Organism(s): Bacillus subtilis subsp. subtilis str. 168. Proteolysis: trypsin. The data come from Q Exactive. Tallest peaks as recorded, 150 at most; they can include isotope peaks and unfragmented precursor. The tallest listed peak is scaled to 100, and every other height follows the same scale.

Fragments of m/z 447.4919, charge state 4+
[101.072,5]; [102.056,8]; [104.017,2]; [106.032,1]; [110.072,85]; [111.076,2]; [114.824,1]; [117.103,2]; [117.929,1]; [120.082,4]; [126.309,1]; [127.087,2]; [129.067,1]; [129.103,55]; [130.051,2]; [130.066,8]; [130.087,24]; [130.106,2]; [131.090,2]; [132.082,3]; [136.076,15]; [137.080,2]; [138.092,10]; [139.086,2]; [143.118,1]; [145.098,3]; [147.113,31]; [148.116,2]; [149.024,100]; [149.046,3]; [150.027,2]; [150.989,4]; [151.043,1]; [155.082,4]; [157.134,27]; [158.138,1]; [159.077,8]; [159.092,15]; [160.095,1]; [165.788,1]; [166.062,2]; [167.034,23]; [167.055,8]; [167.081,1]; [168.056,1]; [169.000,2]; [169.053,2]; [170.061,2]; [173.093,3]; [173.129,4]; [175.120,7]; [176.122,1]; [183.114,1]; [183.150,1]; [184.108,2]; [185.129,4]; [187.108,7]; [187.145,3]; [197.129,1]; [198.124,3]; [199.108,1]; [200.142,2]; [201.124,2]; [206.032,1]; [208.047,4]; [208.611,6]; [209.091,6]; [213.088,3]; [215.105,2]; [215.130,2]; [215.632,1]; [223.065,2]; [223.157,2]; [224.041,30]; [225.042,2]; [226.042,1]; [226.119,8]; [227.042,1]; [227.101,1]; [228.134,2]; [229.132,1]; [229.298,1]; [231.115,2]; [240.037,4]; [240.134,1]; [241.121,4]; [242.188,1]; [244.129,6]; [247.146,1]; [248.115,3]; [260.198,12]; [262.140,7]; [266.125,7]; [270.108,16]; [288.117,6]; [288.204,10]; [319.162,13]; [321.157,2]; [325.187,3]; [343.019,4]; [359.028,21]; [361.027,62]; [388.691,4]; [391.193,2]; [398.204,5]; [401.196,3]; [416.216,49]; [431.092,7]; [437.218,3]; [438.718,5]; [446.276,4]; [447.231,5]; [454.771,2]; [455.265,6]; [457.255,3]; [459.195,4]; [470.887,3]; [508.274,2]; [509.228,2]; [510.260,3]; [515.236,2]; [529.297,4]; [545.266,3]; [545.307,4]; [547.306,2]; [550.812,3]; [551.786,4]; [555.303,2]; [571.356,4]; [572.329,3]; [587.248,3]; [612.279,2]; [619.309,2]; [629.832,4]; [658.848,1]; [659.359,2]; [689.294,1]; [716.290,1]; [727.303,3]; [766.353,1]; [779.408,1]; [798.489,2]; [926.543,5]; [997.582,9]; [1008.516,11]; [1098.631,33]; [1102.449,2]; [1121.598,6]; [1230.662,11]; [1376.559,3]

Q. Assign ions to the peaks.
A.
147.113  y(1)
262.140  y(2)
319.162  y(3)
416.216  y(4)
208.611  y(4)^2
529.297  y(5)
551.786  y(10)^2
658.848  y(12)^2
244.129  b(2)
1008.516  b(9)
1121.598  b(10)
629.832  b(11)^2
129.103  y(1)-H2O
130.087  y(1)-NH3
398.204  y(4)-H2O
226.119  b(2)-H2O
227.101  b(2)-NH3
325.187  b(3)-H2O
270.108  PGD internal
437.218  LHGE internal
101.072  immonium Q
102.056  immonium E
110.072  immonium H
111.076  immonium H M+1
131.090  y(1)-NH3 M+1
148.116  y(1) M+1

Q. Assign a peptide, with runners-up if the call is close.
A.
1) DKVQTLHGEIHIPGDK (99%)

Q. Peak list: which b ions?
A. b2, b9, b10 and b11.